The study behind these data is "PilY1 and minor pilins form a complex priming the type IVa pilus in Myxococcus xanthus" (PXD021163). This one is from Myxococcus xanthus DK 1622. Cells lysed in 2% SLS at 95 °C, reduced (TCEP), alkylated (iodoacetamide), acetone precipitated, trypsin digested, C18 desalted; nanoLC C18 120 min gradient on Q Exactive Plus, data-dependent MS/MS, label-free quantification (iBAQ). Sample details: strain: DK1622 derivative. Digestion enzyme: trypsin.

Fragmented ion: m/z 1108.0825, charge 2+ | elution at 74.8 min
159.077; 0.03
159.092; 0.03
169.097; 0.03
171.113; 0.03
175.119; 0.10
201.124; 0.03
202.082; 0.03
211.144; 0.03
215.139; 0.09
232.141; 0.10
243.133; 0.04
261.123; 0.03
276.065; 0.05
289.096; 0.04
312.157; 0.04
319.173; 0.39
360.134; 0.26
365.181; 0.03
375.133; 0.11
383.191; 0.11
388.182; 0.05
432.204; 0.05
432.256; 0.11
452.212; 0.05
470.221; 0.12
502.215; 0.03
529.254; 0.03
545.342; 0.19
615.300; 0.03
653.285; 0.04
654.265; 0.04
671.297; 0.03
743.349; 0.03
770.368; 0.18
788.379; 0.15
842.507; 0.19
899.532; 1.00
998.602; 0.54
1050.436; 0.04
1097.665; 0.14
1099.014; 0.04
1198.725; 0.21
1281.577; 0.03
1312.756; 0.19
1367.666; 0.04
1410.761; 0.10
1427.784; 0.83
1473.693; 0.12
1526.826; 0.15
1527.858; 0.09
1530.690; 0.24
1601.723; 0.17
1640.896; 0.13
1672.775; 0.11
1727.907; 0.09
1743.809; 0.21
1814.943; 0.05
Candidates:
1. ELSASSNVDNTVVGPSILISGR (prob. 99%)
Calculated monoisotopic mass: 2214.1492 Da
Intensity explained: 71%
Bond coverage: 16 of 21
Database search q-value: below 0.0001
Species: Myxococcus xanthus
Order taken from the database: E1-L2, S3-A4, N7-V8, P15-I17
Explained peaks:
159.077  internal-SA
175.119  y1
201.124  internal-LS
202.082  internal-SN
215.139  a2
232.141  y2
243.133  b2
312.157  b3-H2O
319.173  y3
383.191  b4-H2O
388.182  internal-SSNV
432.256  y4
470.221  b5-H2O
545.342  y5
671.297  b7-H2O
770.368  b8-H2O
788.379  b8
842.507  y8
899.532  y9
998.602  y10
1097.665  y11
1198.725  y12
1312.756  y13
1410.761  y14-NH3
1427.784  y14
1640.896  y16
1727.907  y17
1814.943  y18
Looks chimeric with: C[Carbamidomethyl]QAIAAAGPNVLESLC[Carbamidomethyl]EPC[Carbamidomethyl]R/2 at m/z 1108.52, with b2 289.096, b3 360.134, y3 432.204, b8 743.349, y8 1050.436, y15 1672.775, y16 1743.809